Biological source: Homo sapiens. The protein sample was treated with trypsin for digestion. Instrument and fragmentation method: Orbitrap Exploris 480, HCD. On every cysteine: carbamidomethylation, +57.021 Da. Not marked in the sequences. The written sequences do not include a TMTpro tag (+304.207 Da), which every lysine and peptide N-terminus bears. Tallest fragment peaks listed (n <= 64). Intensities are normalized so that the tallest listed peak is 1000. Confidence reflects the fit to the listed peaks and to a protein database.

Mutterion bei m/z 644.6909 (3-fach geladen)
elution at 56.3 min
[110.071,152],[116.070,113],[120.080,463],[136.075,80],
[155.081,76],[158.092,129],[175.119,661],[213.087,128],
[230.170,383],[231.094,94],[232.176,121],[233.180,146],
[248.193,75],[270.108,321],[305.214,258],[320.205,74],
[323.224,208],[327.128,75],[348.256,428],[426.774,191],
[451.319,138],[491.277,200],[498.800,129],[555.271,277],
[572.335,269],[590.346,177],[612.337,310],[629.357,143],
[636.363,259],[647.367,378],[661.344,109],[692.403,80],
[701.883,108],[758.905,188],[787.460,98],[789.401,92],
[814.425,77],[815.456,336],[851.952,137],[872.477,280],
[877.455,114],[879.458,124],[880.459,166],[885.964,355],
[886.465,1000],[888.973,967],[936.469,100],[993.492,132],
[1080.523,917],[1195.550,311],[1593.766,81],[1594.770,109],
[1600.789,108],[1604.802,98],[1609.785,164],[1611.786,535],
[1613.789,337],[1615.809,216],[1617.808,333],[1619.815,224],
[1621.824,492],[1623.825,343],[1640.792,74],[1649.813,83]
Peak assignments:
175.119	y1 +R
661.344	y5
789.401	y6 +Q
936.469	y7 +F
993.492	y8 +G
1080.523	y9 +S
1195.550	y10 +D
426.774	b2²⁺ +KD
498.800	b4²⁺ +SG
572.335	b5²⁺ +F
636.363	b6²⁺ +Q
701.883	b7²⁺ +M
758.905	b8²⁺ +N
158.092	y1-NH3
814.425	b9-NH3²⁺
120.080	F immonium
305.214	whole tag
Top candidate: KDSGFQMNQLR (0.99)
Formula: C71[13C]14H140N20[15N]4O24S
Error: -1.8 ppm
Share of listed intensity explained: 29%
Cleavages seen: 9 of 10
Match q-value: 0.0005
Organism: Homo sapiens
Neutral mass: 1931.051 Da
Residues the ladder does not order: Q9-L10